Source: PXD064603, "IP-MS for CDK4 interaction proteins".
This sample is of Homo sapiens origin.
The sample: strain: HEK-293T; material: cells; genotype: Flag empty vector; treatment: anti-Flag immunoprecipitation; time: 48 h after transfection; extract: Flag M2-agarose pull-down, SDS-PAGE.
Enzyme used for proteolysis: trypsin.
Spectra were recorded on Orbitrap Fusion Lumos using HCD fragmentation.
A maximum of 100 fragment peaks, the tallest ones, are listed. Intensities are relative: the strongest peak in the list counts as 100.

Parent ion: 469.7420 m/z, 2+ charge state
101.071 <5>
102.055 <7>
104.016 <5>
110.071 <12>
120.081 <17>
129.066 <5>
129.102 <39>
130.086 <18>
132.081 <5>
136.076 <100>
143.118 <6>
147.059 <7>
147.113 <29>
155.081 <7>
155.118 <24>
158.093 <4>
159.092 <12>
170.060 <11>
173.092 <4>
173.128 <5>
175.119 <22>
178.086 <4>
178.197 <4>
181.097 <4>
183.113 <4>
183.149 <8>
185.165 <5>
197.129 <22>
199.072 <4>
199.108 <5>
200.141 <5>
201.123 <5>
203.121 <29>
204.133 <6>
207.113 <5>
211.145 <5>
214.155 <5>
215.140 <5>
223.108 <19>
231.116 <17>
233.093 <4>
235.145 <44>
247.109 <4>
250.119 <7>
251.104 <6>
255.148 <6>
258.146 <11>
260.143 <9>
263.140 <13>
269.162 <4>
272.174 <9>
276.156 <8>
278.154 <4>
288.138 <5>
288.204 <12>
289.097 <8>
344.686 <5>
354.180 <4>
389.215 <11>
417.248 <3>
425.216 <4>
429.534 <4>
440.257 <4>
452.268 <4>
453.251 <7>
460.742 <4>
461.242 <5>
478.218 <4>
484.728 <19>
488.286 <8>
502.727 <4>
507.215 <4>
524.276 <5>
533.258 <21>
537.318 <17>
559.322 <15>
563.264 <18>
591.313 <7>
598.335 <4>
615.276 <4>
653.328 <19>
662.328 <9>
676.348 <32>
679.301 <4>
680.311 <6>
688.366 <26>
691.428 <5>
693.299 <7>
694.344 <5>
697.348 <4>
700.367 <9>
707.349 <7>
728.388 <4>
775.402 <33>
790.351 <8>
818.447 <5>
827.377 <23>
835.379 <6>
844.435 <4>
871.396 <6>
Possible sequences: {"YVLC[+71.0371]GQGK": "90%"}
Modifications: propionamide on C4
Formula: C41H67N11O12S
Mass error: +0.3 ppm
Matched intensity: 34%
Cleavages seen: 6 of 7
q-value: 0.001
Stretches of unproven order: G5-Q6
Annotated peaks:
mz,ion
147.113,y1+
204.133,y2+
389.215,y4+
563.264,y5+
676.348,y6+
775.402,y7+
263.140,b2+
129.102,y1-H2O+
130.086,y1-NH3+
235.145,a2+
460.742,p-H2O++
101.071,Imm-Q
136.076,Imm-Y
461.242,p-H2O++ isotope